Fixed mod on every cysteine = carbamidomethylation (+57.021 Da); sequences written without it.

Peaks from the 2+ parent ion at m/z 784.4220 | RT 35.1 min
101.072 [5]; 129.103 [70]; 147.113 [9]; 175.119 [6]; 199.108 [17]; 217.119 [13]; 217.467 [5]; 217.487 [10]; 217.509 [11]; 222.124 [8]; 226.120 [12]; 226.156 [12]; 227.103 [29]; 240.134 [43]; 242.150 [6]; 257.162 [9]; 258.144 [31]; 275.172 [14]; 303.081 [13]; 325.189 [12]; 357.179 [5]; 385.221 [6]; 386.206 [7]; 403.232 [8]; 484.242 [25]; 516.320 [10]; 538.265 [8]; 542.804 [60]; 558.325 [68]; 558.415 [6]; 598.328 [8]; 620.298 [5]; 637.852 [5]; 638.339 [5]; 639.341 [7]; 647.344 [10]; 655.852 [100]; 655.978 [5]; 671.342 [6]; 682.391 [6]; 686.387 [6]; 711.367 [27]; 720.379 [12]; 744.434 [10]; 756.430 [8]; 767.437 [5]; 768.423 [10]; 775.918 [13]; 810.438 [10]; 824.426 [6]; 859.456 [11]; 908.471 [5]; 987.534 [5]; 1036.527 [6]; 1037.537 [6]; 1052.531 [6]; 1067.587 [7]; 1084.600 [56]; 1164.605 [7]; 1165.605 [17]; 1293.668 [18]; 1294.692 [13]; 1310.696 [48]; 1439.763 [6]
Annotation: 147.113 is y1+, 275.172 is y2+, 403.232 is y3+, 516.320 is y4+, 744.434 is y6+, 859.456 is y7+, 987.534 is y8+, 1084.600 is y9+, 542.804 is y9++, 1310.696 is y11+, 655.852 is y11++, 1439.763 is y12+, 720.379 is y12++, 258.144 is b2+, 484.242 is b4+, 824.426 is b7+, 1052.531 is b9+, 1165.605 is b10+, 1293.668 is b11+, 647.344 is b11++, 711.367 is b12++, 129.103 is y1-H2O+, 257.162 is y2-H2O+, 385.221 is y3-H2O+, 386.206 is y3-NH3+, 1067.587 is y9-NH3+, 598.328 is y10-H2O++, 240.134 is b2-H2O+, 638.339 is b11-H2O++, 775.918 is precursor-NH3++, 199.108 is internal EP-CO, 226.156 is internal PK, 227.103 is internal EP, 242.150 is internal LQ, 101.072 is immonium Q
Peptide: KEPEPKDEVLQQK [high, 99%]
Monoisotopic mass: 1566.8253 Da; Matched intensity: 72%; Backbone bonds with an ion: 10 of 12; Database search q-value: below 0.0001; Observed mass: 1566.829 Da; Order not fixed by the main ion series: P3-E4, E8-V9

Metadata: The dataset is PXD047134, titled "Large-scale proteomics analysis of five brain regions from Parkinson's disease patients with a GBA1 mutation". Biological source: Homo sapiens. The sample: material: brain tissue; clinical group: idiopathic Parkinson's disease. enzyme=trypsin. Instrument used: Q Exactive HF. Fragmentation used: HCD.